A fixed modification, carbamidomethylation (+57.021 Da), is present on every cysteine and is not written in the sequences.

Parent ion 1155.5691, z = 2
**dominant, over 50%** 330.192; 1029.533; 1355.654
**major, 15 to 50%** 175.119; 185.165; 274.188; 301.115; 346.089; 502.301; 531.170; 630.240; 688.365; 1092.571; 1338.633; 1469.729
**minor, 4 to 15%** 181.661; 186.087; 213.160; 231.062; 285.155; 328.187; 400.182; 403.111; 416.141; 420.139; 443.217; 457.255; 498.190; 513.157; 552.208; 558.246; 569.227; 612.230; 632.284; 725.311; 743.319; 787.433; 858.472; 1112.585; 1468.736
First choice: IVDDDGQVLPNDGNAVGEVEVR
Est. probability: 99%
Monoisotopic mass: 2309.1135 Da
Mass error: +4.4 ppm
Matched intensity: 70%
Backbone bonds with an ion: 15 of 21
Protein match: Long-chain-fatty-acid--CoA ligase FadD13 (fadD14, O53406)
Taxon: Mycobacterium tuberculosis
Observed mass: 2309.124 Da
Order not shown by the fragments: I1-V2, G6-Q7, P10-D12, G17-E18, V19-E20
Annotation: 1355.654 y13; 1029.533 y10; 274.188 y2; 688.365 y6; 175.119 y1; 185.165 a2; 502.301 y4; 346.089 int. DDD; 1469.729 y14 13C; 301.115 int. DGQ; 1338.633 b13; 1468.736 y14; 231.062 int. DD; 416.141 int. DDGQ; 787.433 y7; 558.246 b5; 213.160 b2; 725.311 b7-H2O; 443.217 b4; 328.187 b3; 743.319 b7; 186.087 int. GQ; 858.472 y8; 400.182 int. DGQV; 285.155 int. GQV; 403.111 int. DDDG

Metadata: The biological source of the sample is Mycobacterium tuberculosis H37Rv. Proteolytic enzyme: trypsin. Mass spectrometer used: Orbitrap Eclipse.